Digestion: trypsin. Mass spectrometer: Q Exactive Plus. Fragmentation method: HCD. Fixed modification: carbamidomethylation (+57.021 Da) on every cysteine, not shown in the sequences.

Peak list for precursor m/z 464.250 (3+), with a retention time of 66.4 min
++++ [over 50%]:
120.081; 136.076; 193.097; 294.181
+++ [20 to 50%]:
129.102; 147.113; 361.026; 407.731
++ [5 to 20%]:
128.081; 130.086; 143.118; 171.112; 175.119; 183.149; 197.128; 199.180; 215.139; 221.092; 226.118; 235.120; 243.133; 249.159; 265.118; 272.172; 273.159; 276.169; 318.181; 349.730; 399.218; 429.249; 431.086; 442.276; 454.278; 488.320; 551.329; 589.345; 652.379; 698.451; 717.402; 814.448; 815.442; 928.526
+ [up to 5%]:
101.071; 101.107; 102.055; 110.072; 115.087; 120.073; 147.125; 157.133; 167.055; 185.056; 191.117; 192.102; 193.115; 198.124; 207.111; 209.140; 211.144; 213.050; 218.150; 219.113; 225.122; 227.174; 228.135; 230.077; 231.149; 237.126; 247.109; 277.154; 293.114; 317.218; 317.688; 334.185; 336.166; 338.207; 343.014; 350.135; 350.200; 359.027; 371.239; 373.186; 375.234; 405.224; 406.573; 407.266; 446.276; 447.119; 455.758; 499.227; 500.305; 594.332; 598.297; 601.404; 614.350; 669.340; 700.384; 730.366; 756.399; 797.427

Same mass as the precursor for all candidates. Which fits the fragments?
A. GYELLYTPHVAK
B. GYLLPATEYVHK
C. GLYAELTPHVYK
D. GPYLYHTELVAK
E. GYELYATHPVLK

Candidate A: GYELLYTPHVAK. Matched ions (b and y): 11 for A, 2 for B, 3 for C, 3 for D and 4 for E.

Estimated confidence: very strong
Interpreted peaks: 101.11 [imm(K)] | 102.06 [imm(E)] | 110.07 [imm(H)] | 129.10 [y1-H2O] | 130.09 [y1-NH3] | 136.08 [imm(Y)] | 147.11 [y1] | 193.10 [a2] | 218.15 [y2] | 221.09 [b2] | 276.17 [y5++] | 317.22 [y3] | 317.69 [y6-H2O++] | 318.18 [y6-NH3++] | 334.19 [int(PHV)] | 336.17 [int(TPH)] | 350.14 [b3] | 399.22 [y7-H2O++] | 405.22 [int(PHVA)] | 454.28 [y4] | 455.76 [y8-H2O++] | 499.23 [int(YTPH)] | 551.33 [y5] | 652.38 [y6] | 797.43 [y7-H2O] | 815.44 [y7] | 928.53 [y8]